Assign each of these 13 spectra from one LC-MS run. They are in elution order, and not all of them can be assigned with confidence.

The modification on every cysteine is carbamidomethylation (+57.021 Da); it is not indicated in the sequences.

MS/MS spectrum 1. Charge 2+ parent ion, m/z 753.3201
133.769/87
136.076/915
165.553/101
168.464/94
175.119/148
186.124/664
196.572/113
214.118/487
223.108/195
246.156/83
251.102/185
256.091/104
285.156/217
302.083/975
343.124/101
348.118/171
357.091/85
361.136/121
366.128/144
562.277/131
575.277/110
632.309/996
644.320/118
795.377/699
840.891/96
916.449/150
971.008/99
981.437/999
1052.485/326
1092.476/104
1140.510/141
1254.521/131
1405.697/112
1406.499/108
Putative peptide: YSDSAGEYGATNNR with an M+1 precursor (confidence 99%)
Molecular formula: C61H89N19O26
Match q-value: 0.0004
Taxon: Liquorilactobacillus hordei
Ions assigned:
y9+ 981.437
y6+ 632.309
imm Y 136.076
y7+ 795.377
y10+ 1052.485
a2+ 223.108
b2+ 251.102
b3-H2O+ 348.118
y1+ 175.119
b3+ 366.128
y12+ 1254.521
int. SDSA 361.136

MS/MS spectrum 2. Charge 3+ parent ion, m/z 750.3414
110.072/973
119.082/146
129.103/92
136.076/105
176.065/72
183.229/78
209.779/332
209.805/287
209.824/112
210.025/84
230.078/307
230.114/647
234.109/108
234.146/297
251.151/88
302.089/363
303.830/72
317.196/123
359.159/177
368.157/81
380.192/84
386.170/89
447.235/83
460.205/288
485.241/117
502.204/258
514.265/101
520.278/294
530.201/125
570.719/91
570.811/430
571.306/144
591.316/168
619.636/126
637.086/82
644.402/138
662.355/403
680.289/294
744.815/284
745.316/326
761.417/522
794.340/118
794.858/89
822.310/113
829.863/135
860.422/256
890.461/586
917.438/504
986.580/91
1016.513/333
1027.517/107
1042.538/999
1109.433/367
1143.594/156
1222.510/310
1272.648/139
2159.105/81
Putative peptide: N[+0.9840]NYHYEATDLHEVAAGTQSK (confidence 65%) / NN[+0.9840]YHYEATDLHEVAAGTQSK (confidence 35%)
Taxon: Liquorilactobacillus hordei
Ions assigned (first sequence):
imm H 110.072
int. TQ 230.114
y9+ 890.461
y8+ 761.417
y11++ 570.811
y7+ 662.355
b9+ 1109.433
b12++ isotope 745.316
b10+ 1222.510
b2+ 230.078
y2+ 234.146
y5+ 520.278
b11++ 680.289
b12++ 744.815
a4+ 502.204
y16++ 860.422
y6+ 591.316
b14++ 829.863
y17+++ 619.636
b4+ 530.201
b13++ 794.340
b6+ 822.310
y10+ 1027.517
imm Y 136.076
y10++ 514.265
y1-H2O+ 129.103
int. LH 251.151

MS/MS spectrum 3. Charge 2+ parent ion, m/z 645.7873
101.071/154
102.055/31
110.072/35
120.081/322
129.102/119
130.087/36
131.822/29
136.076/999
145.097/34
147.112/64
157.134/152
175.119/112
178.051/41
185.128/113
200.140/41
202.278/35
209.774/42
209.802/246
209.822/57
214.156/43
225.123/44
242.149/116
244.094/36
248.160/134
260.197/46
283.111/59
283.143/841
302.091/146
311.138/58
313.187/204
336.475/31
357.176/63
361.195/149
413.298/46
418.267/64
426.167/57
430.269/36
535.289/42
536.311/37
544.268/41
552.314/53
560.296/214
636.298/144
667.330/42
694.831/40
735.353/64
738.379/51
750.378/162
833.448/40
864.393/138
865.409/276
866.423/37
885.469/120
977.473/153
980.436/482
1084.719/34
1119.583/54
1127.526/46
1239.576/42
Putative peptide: YFDN[+0.9840]NTSGMIK (confidence 95%)
Molecular formula: C56H83N13O20S
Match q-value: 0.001
Ions assigned:
imm Y 136.076
a2+ 283.143
y9+ 980.436
imm F 120.081
y8+ 865.409
y7+ 750.378
y1-H2O+ 129.102
y1+ 147.112
b2+ 311.138
b3+ 426.167
y2+ 260.197
y5+ 535.289
y1-NH3+ 130.087

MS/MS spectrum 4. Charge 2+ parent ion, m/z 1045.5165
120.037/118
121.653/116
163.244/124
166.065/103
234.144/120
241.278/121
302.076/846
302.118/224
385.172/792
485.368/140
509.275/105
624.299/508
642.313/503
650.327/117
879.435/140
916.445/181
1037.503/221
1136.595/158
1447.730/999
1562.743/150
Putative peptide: VGTPTADPDVVSATGASSEISK with an M+1 precursor (confidence 90%)
Molecular formula: C87H145N23O36
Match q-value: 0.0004
Taxon: Liquorilactobacillus hordei
Ions assigned:
y15+ 1447.730
int. PTAD 385.172
b7-H2O+ 624.299
b7+ 642.313
y11+ 1037.503
y19++ 916.445
y12+ 1136.595
y16+ 1562.743
y9+ 879.435
y2+ 234.144
y6+ 650.327
b6-H2O+ 509.275

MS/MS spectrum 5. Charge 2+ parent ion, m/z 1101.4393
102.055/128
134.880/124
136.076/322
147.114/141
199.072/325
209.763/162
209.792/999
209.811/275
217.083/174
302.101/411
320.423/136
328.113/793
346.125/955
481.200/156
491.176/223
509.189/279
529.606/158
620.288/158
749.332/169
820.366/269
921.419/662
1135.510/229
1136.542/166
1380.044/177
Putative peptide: DTEYYDDYDVTAEEESQK with an M+2 precursor (confidence 99%)
Molecular formula: C93H130N20O42
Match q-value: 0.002
Ions assigned:
b3+ 346.125
b3-H2O+ 328.113
y8+ 921.419
b2-H2O+ 199.072
imm Y 136.076
b4+ 509.189
y7+ 820.366
y10+ 1135.510
b4-H2O+ 491.176
b2+ 217.083
y6+ 749.332
y5+ 620.288
y1+ 147.114
imm E 102.055

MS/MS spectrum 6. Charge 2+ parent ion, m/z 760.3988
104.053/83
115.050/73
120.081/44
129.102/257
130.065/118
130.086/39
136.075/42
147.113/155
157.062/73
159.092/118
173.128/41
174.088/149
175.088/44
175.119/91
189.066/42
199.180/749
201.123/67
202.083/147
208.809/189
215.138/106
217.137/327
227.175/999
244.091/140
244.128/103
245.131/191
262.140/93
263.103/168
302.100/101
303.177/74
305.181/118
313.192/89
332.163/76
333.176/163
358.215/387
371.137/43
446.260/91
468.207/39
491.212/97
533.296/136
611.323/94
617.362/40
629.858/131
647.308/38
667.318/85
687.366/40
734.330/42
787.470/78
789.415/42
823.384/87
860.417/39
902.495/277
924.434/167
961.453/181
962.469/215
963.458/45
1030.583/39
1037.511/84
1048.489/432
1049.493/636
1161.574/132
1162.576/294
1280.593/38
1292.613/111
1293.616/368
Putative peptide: LIMISGDQQSIADK with an M+1 precursor (confidence 99%)
Molecular formula: C64H111N17O23S
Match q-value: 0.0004
Taxon: Liquorilactobacillus nagelii
Ions assigned:
b2+ 227.175
a2+ 199.180
y10+ isotope 1049.493
y10+ 1048.489
b3+ 358.215
y12+ isotope 1293.616
y11+ isotope 1162.576
y1-H2O+ 129.102
y9+ 961.453
y3+ 333.176
y1+ 147.113
y5+ 533.296
y11+ 1161.574
y12+ 1292.613
y2-H2O+ 244.128
y2+ 262.140
y4+ 446.260
imm M 104.053
int. MIS 332.163
y7+ 789.415
y1-NH3+ 130.086

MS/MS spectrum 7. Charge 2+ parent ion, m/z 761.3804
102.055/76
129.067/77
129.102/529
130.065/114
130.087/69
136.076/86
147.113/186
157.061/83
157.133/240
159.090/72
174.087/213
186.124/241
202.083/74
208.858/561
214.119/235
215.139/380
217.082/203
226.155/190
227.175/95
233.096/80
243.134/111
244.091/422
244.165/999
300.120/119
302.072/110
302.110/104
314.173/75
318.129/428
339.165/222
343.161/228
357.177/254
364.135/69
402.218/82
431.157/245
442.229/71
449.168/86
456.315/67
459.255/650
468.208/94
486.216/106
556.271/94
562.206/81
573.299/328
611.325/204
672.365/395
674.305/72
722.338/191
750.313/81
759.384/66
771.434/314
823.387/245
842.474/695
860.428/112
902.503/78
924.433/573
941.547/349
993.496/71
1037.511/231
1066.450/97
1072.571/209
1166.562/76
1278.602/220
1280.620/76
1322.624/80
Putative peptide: TDTMMVAVVNPNTK with an M+1 precursor (confidence 99%)
Molecular formula: C63H109N17O22S2
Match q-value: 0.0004
Taxon: Liquorilactobacillus hordei
Ions assigned:
y8+ 842.474
y4+ 459.255
y1-H2O+ 129.102
b3+ 318.129
y6+ 672.365
y9+ 941.547
y5+ 573.299
y7+ 771.434
b4-H2O+ 431.157
y10+ 1072.571
b2+ 217.082
y1+ 147.113
b3-H2O+ 300.120
y5-NH3+ 556.271
b4+ 449.168
b7+ 750.313
b5-H2O+ 562.206
y4-NH3+ 442.229
int. TMM 364.135
y1-NH3+ 130.087

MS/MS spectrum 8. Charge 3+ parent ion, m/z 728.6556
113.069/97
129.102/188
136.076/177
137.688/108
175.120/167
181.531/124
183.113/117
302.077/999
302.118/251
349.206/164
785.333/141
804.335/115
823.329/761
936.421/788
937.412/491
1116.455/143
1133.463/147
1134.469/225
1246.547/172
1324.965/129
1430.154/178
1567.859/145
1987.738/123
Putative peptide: EFM[+15.9949]HEIESNILDEDDTTK with an M+2 precursor (confidence 60%)
Ions assigned:
y8+ 936.421
y7+ 823.329
b9+ isotope 1134.469
y1-H2O+ 129.102
b10+ 1246.547
y3+ 349.206
b9+ 1133.463
b6-H2O+ 785.333

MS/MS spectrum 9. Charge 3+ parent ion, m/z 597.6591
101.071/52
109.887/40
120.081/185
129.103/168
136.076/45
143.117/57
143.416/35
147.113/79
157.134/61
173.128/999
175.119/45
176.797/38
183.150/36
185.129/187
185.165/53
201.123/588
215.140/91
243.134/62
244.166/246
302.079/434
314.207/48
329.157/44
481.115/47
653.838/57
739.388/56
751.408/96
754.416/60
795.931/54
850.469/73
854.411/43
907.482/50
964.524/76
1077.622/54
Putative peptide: TVLAVN[+0.9840]DLNVEAHGLPK (confidence 85%) / TVLAVNDLN[+0.9840]VEAHGLPK (confidence 5%)
Molecular formula: C79H131N21O26
Taxon: Liquorilactobacillus hordei
Ions assigned (first sequence):
a2+ 173.128
b2+ 201.123
y2+ 244.166
int. LA 185.129
y1-H2O+ 129.103
y7+ 751.408
y1+ 147.113
y9+ 964.524
y8+ 850.469
int. LA-CO 157.134
y14++ 739.388
y15++ 795.931
b3+ 314.207

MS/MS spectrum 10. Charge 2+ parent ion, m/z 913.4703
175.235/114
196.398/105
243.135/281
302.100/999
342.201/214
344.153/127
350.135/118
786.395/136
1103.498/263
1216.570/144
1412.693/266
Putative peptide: IEVAPVLGMDEPVHYR with an M+1 precursor (confidence 90%)
Molecular formula: C82H129N21O24S
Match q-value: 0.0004
Taxon: Liquorilactobacillus hordei
Ions assigned:
b2+ 243.135
y12+ 1412.693
y9+ 1103.498
b3+ 342.201
y10+ 1216.570

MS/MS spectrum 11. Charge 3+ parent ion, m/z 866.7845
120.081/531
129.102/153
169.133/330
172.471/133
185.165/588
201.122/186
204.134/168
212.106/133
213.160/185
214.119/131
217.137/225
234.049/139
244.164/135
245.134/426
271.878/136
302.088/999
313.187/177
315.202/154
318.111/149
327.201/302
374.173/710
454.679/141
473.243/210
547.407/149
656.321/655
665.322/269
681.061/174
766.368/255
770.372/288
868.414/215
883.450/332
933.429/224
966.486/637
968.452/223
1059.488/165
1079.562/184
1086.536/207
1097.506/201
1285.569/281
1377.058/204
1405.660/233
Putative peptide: LVNVNVDQKEVDFTLLNPEDAPK with an M+1 precursor (confidence 85%)
Molecular formula: C115H185N29O39
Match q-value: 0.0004
Taxon: Liquorilactobacillus hordei
Ions assigned:
y6+ 656.321
a2+ 185.165
imm F 120.081
y8+ 883.450
b3+ 327.201
y7+ 770.372
y19++ 1086.536
b2+ 213.160
y10-H2O+ 1079.562
int. VNV 313.187
y3+ 315.202
y1-H2O+ 129.102
y2+ 244.164

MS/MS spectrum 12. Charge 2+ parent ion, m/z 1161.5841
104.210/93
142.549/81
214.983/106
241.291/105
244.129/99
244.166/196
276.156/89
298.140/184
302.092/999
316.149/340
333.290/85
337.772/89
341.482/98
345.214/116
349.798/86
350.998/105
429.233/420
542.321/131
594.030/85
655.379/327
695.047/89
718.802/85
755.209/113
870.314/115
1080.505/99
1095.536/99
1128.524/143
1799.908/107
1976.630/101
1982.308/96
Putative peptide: DSIIIFNAYGVDTQEPNVTPK with an M+1 precursor (confidence 65%) / DSIIIFN[+0.9840]AYGVDTQEPNVTPK (confidence 20%)
Taxon: Liquorilactobacillus hordei
Ions assigned (first sequence):
b4+ 429.233
b3+ 316.149
y6+ 655.379
y2+ 244.166
b3-H2O+ 298.140
b5+ 542.321
y3+ 345.214

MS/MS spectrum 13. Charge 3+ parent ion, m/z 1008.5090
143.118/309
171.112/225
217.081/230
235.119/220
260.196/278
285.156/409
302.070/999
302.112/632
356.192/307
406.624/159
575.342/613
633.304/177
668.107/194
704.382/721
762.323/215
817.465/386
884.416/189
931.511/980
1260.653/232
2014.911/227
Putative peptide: GLNAENYPHLPEINAEDTLNLESDILK with an M+1 precursor (confidence 85%)
Molecular formula: C132H208N34O47
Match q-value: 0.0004
Taxon: Liquorilactobacillus hordei
Ions assigned:
y8+ 931.511
y6+ 704.382
y5+ 575.342
b3+ 285.156
y7+ 817.465
a2+ 143.118
b4+ 356.192
y2+ 260.196
y11+ 1260.653
int. DT 217.081
b2+ 171.112
int. PH 235.119

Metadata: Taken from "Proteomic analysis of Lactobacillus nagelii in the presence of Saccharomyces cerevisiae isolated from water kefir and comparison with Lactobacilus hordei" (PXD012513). Cultures TCA-precipitated, acetone washed, urea lysis with glass-bead disruption, DTT reduction, chloroacetamide alkylation, trypsin digestion, C18 desalting; nanoLC C18 120 min gradient on Q Exactive HF, data-dependent HCD, label-free. Sample details: organism: Liquorilactobacillus hordei; strain: TMW 1.1822; material: whole culture cells; treatment: none (single culture); time: 10 hour; medium: water kefir medium. Digestion of the proteins employed trypsin. Precursors were fragmented using HCD; instrument: Q Exactive HF.